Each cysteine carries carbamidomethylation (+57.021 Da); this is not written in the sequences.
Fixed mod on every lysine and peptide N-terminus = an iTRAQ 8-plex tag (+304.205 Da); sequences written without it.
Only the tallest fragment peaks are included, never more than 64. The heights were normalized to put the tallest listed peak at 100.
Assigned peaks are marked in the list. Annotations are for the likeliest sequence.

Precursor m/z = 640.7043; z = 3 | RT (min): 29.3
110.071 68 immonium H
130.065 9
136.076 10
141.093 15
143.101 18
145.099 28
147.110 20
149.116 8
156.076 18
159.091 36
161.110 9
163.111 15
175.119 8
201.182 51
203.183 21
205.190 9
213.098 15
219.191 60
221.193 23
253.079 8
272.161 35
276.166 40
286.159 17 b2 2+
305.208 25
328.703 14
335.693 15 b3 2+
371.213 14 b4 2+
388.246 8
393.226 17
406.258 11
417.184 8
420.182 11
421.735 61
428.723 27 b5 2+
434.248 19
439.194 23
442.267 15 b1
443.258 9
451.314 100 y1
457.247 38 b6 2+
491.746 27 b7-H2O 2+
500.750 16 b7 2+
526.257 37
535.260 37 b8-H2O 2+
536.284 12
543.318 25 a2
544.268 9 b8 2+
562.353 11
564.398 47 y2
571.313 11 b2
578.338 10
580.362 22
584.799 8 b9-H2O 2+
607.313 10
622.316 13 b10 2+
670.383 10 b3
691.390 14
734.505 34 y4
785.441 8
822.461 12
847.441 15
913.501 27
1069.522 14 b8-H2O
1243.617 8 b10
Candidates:
* HEVADGSSVGIIK [very high]
Elemental formula: C70[13C]14H142N22[15N]2O26 | Calculated mass: 1919.0937 Da | Precursor error: -1.4 ppm | Share of listed intensity explained: 40% | Protein: VWFA domain-containing protein (C7M84_015310, A0A423SR26) | Species: Penaeus vannamei | Measured neutral mass: 1919.091 Da | Cleavage: one end was not made by the enzyme

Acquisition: Taxonomy: Penaeus vannamei. Conditions of this sample: material: hepatopancreas; treatment: white spot syndrome virus infection; time: 12 h post infection. The proteins were cleaved with trypsin. Instrument: Q Exactive HF.